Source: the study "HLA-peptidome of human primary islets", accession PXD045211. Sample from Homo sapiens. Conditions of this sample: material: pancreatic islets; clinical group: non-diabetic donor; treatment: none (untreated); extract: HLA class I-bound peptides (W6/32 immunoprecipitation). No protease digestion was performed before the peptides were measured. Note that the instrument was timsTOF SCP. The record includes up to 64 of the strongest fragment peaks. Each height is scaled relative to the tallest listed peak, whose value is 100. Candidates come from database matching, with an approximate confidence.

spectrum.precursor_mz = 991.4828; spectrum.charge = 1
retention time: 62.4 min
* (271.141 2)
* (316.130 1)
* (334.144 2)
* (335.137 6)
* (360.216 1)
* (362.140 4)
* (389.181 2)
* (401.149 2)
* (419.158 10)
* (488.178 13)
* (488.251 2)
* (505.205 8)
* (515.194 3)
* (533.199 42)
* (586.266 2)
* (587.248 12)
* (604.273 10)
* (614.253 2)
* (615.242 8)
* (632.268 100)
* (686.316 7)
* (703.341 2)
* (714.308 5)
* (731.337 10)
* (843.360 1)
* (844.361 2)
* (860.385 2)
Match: (-17.03)-QSYGNVVEL [very strong, 99%]
Precursor mass error: +9.8 ppm | Explained intensity: 84% | Bond coverage: 6 of 8 | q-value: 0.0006 | Protein: Ras GTPase-activating protein-binding protein 1 (G3BP1, Q13283) | Location: 361-369 | Species: Homo sapiens | Observed mass: 990.476 Da
Labelled peaks:
* (271.141 2) [int(GNV)]
* (316.130 1) [unknown]
* (334.144 2) [a3]
* (335.137 6) [int(YGN)]
* (360.216 1) [y3]
* (362.140 4) [b3]
* (389.181 2) [unknown]
* (401.149 2) [b4-H2O]
* (419.158 10) [b4]
* (488.178 13) [unknown]
* (488.251 2) [unknown]
* (505.205 8) [a5]
* (515.194 3) [b5-H2O]
* (533.199 42) [b5]
* (586.266 2) [unknown]
* (587.248 12) [unknown]
* (604.273 10) [a6]
* (614.253 2) [b6-H2O]
* (615.242 8) [b6-NH3]
* (632.268 100) [b6]
* (686.316 7) [unknown]
* (703.341 2) [a7]
* (714.308 5) [b7-NH3]
* (731.337 10) [b7]
* (843.360 1) [b8-NH3]
* (844.361 2) [unknown]
* (860.385 2) [b8]